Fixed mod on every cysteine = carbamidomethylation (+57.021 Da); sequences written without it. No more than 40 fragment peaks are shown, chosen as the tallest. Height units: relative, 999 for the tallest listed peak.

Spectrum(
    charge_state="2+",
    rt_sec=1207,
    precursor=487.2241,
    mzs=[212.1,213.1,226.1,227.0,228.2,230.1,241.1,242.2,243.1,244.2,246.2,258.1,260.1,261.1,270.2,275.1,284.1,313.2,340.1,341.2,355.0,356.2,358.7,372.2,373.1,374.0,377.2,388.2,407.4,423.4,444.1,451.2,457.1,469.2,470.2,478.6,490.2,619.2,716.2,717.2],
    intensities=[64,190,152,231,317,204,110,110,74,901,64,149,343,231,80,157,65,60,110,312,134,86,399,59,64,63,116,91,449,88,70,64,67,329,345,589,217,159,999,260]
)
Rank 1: CPPEISDR (0.99)
Molecular formula: C39H64N12O15S
Monoisotopic mass: 972.4335 Da
Precursor mass error: +0.2 ppm
Cleavages seen: 5 of 7
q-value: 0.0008
Species: Bacillus subtilis
Order not fixed by the main ion series: S6-R8
Peak annotations: {"230.1": "a2", "258.1": "b2", "355.0": "b3", "358.7": "y6 2+", "377.2": "y3", "407.4": "y7 2+", "478.6": "prec-H2O 2+", "490.2": "y4", "619.2": "y5", "716.2": "y6", "717.2": "y6 isotope"}

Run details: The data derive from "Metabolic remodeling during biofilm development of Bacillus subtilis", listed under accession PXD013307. The analysed material came from Bacillus subtilis subsp. subtilis NCIB 3610 = ATCC 6051 = DSM 10. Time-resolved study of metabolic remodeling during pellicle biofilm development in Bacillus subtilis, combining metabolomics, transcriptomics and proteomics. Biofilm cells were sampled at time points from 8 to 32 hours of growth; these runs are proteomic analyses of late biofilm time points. Experimental condition: strain: NCIB 3610; material: pellicle biofilm cells; time: 32 h. The digest was prepared with trypsin. The method of fragmentation was HCD. The fragment scans are low resolution (about ±0.5 m/z).